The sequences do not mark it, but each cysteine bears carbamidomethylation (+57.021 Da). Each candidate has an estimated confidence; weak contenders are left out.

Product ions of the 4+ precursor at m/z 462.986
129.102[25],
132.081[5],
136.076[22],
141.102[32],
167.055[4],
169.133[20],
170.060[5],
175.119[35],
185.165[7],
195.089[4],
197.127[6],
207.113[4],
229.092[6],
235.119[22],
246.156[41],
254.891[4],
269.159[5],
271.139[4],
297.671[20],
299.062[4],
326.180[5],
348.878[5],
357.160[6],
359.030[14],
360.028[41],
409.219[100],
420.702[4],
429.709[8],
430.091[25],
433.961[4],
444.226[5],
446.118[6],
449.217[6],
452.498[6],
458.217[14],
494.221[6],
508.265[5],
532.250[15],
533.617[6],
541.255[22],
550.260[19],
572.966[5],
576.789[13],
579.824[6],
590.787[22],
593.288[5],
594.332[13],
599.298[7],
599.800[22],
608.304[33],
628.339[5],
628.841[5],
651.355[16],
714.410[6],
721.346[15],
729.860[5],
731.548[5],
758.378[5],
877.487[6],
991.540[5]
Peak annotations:
y1: 175.119
y2: 246.156
y3: 409.219
y4: 651.355
y4++: 326.180
y8: 991.540
y12++: 758.378
b2: 235.119
b4: 494.221
b5: 593.288
b6: 721.346
b7++: 429.709
b8++: 458.217
b10++: 550.260
b11++: 599.800
b7-H2O++: 420.702
b8-H2O++: 449.217
b10-H2O++: 541.255
b11-H2O++: 590.787
int. PV-CO: 169.133
int. HG: 195.089
int. PV: 197.127
int. PVC: 357.160
imm(Y): 136.076
First choice: HPVCVQHGPSVK[+114.0429]YAR (99%)
Mods: a diglycine remnant of ubiquitin on K12
Theoretical neutral mass: 1847.9213 Da
Explained intensity: 54%
Bond coverage: 12 of 14
Species: Mus musculus
Neutral mass: 1847.915 Da

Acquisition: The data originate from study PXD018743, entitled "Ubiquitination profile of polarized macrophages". Sample species: Mus musculus. Digestion was done with trypsin. Instrument: Q Exactive (fragmentation by HCD).